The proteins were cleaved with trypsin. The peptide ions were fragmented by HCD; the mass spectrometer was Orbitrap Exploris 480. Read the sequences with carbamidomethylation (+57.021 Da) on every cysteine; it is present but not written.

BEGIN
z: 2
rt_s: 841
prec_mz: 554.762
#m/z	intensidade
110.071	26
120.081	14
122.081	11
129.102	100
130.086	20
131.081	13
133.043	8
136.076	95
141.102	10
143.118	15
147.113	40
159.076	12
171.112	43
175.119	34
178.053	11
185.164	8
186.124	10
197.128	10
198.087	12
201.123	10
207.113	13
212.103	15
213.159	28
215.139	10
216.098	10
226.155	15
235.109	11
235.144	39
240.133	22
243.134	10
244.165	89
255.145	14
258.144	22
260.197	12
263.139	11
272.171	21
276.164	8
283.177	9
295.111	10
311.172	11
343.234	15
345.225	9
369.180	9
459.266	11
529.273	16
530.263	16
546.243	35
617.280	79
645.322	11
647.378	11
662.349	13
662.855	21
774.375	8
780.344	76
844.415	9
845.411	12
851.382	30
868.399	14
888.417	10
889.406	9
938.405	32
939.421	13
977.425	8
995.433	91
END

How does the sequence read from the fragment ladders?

For the precursor at m/z 554.762 in charge state 2+, the neutral mass is 1107.509 Da.

Take water plus a proton (19.018) as the start and read the y series from the C-terminus:
y1 175.119: +156.101 = R
y2 272.171: +97.052 = P
y4 546.243: +274.072 = maybe C(+57.02) + N; order not shown
y5 617.280: +71.037 = A
y6 780.344: +163.064 = Y
y7 851.382: +71.038 = A
y8 938.405: +87.023 = S
y9 995.433: +57.028 = G
Taking the last y ion from MH+ leaves 113.08 = L/I

Reading from the N-terminal end, the b series starts at a proton (1.007):
b2 171.112: +170.105 = maybe A + V, or G + L/I; order not shown
b3 258.144: +87.032 = S

From these steps alone: LGSAYA{274.072}PR. Any L could be I.

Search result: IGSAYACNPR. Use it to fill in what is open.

- C[Carbamidomethyl]N: calculated 274.074, observed 274.072
Whole peptide: calculated 1107.513 Da, measured 1107.509.

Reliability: secure, 99%
Matched peaks: 175.119 is y1; 272.171 is y2; 546.243 is y4; 617.280 is y5; 780.344 is y6; 851.382 is y7; 938.405 is y8; 995.433 is y9; 171.112 is b2; 258.144 is b3; 255.145 is y2-NH3; 977.425 is y9-H2O; 240.133 is b3-H2O; 311.172 is b4-H2O; 143.118 is a2; 131.081 is internal SA-CO; 159.076 is internal SA; 198.087 is internal GSA-H2O; 207.113 is internal AY-CO; 212.103 is internal NP; 216.098 is internal GSA; 235.109 is internal AY; 133.043 is immonium C(cam); 136.076 is immonium Y